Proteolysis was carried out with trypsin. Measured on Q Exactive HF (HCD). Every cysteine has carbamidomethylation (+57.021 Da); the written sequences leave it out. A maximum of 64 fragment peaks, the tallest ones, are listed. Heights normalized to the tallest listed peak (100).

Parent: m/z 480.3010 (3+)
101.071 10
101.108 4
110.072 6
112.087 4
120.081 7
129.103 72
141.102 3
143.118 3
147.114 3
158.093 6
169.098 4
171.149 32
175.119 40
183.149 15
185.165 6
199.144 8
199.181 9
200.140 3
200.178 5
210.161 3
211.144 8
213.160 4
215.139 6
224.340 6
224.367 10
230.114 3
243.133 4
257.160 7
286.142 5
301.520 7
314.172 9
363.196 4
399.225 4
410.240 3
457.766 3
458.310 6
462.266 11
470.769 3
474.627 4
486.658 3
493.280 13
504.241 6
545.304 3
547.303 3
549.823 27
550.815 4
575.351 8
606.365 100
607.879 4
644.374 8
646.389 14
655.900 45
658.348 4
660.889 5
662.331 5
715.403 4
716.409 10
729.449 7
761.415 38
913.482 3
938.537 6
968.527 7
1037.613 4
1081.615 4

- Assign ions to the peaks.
  * 175.119 = y1+ +R
* 458.310 = y4+ +IAV
* 644.374 = y6+ +GE
* 457.766 = y8++ +NR
* 493.280 = y9++ +A
* 549.823 = y10++ +I
* 606.365 = y11++ +L
* 655.900 = y12++ +V
* 158.093 = y1-NH3+
* 257.160 = y2-NH3+
* 968.527 = y9-NH3+
* 1081.615 = y10-NH3+
* 210.161 = b2-H2O+
* 211.144 = b2-NH3+
* 101.108 = a1+
* 200.178 = a2+
* 474.627 = parent-NH3+++
* 185.165 = VL-CO internal
* 213.160 = VL internal
* 215.139 = EI-CO internal
* 243.133 = EI internal
* 314.172 = EIA internal
* 112.087 = immonium R-NH3

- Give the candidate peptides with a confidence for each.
  - KVLIANRGEIAVR | confident, 99%

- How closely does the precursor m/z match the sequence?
  The computed m/z is 480.2999; the error is therefore +2.2 ppm.

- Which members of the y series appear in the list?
  y1, y4, y6, y8, y9, y10, y11 and y12.

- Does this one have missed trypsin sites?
  2: after K1 and R7.

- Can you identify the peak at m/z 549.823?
  m/z 549.823: y10++, the last 10 residues (IANRGEIAVR), charge 2+.